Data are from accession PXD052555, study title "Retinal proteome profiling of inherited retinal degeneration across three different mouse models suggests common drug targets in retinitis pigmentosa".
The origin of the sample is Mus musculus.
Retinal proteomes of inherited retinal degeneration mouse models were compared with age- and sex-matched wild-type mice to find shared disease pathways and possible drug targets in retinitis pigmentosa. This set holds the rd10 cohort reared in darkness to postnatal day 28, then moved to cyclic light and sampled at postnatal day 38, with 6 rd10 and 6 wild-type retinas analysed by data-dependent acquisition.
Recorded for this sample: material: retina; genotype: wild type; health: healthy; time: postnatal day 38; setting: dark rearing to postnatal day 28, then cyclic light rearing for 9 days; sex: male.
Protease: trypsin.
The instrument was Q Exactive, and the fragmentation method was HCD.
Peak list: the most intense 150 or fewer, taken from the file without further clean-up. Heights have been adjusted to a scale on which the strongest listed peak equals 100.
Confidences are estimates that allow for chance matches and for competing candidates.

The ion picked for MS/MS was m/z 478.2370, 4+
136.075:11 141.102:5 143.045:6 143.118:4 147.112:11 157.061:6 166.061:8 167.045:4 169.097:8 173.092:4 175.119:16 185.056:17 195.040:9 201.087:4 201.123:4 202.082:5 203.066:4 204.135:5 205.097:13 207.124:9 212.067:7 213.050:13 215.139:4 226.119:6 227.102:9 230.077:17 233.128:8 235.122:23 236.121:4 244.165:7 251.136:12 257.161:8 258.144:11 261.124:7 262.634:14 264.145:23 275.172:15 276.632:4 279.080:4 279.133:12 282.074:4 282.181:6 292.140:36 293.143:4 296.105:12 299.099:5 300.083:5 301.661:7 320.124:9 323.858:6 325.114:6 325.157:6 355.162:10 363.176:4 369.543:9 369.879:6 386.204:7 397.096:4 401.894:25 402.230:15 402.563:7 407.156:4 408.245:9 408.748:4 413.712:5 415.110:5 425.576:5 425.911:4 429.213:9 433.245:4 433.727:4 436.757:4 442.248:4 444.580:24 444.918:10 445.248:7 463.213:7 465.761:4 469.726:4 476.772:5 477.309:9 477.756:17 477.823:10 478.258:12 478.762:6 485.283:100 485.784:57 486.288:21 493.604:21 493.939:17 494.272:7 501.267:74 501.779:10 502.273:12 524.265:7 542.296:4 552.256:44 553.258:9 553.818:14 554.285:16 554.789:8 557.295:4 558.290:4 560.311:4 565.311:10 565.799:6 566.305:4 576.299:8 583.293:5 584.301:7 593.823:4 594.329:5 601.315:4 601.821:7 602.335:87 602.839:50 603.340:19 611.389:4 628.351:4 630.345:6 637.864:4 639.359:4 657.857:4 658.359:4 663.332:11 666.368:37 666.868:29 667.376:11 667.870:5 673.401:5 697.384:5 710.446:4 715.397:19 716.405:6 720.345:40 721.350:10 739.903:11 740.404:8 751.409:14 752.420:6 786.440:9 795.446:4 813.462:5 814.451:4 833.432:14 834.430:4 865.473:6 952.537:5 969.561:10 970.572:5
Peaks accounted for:
ion	m/z
y1	175.119
y7^2+	436.757
y8	969.561
y8^2+	485.283
y8^3+	323.858
y9^2+	553.818
y9^3+	369.543
y10^2+	602.335
y10^3+	401.894
y11^2+	637.864
y11^3+	425.576
y12^2+	666.368
y12^3+	444.580
y13^2+	739.903
y13^3+	493.604
b2	230.077
y5-17	628.351
y8-17	952.537
y10-17^2+	593.823
y12-17^2+	657.857
b2-18	212.067
b2-17	213.050
b3-18	299.099
b3-17	300.083
b4-17	415.110
a2	202.082
internal GAP	226.119
internal DFG	320.124
internal HPQ	363.176
internal SDFG	407.156
y9^3+ 13C	369.879
y10^3+ 13C	402.230
y10^3+ 13C2	402.563
y11^3+ 13C	425.911
y12^3+ 13C	444.918
y12^3+ 13C2	445.248
y8^2+ 13C	485.784
y8^2+ 13C2	486.288
y13^3+ 13C	493.939
y13^3+ 13C2	494.272
y10-17^2+ 13C	594.329
y10^2+ 13C	602.839
y10^2+ 13C2	603.340
y12-17^2+ 13C	658.359
y12^2+ 13C	666.868
y12^2+ 13C2	667.376
y13^2+ 13C	740.404
y8 13C	970.572
What it could be:
1. DNSDFGAPHPQVQSVRR - 99%
Mods: none
Precursor mass error: -0.1 ppm
Matched intensity: 44%
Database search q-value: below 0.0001
Organism: Mus musculus
Order not shown by the fragments: D1-N2, S3-D4, Q11-R16